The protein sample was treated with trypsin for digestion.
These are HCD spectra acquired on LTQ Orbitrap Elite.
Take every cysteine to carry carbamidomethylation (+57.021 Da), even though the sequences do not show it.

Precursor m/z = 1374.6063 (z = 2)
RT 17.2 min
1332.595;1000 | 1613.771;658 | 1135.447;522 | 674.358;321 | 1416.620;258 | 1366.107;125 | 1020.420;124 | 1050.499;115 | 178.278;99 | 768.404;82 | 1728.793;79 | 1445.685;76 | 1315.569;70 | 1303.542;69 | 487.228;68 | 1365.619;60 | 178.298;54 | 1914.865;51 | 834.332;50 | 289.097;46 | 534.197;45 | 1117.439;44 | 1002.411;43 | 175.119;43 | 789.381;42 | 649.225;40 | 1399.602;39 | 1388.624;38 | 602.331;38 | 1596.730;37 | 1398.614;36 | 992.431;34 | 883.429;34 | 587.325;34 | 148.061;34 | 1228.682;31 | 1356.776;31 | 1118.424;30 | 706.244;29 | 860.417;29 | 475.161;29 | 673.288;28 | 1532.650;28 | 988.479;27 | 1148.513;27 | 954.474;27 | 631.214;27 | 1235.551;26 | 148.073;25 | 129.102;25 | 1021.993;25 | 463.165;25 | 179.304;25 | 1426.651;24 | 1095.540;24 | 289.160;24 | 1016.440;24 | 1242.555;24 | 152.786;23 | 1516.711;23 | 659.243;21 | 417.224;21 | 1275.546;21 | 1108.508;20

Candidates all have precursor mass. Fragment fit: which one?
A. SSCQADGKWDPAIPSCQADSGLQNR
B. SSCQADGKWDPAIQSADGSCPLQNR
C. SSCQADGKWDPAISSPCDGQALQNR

Select A (SSCQADGKWDPAIPSCQADSGLQNR). In terms of matched b and y ions, the counts are 27 for A, 20 for B and 20 for C.

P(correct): 0.99
What each peak is: {"1332.595": "y12", "1613.771": "y15", "1135.447": "b10", "674.358": "y6", "1416.620": "b13", "1366.107": "precursor-NH3²⁺", "1020.420": "b9", "1050.499": "y19²⁺", "1728.793": "y16", "1445.685": "y13", "1315.569": "y12-NH3", "1303.542": "b12", "487.228": "internal DGKW", "1365.619": "precursor-H2O²⁺", "1914.865": "y17", "834.332": "b8", "289.097": "internal CQ", "534.197": "b5", "1117.439": "b10-H2O", "1002.411": "b9-H2O", "175.119": "y1", "789.381": "y7", "649.225": "b6", "1399.602": "b13-NH3", "1388.624": "a13", "1596.730": "y15-NH3", "1398.614": "b13-H2O", "992.431": "a9", "587.325": "y5", "1118.424": "b10-NH3", "706.244": "b7", "860.417": "y8", "475.161": "internal CQAD", "988.479": "y9", "1148.513": "y10", "631.214": "b6-H2O", "1235.551": "y11", "1021.993": "y18²⁺", "463.165": "b4", "289.160": "y2", "1516.711": "y14", "659.243": "internal PSCQAD", "417.224": "y3", "1275.546": "a12"}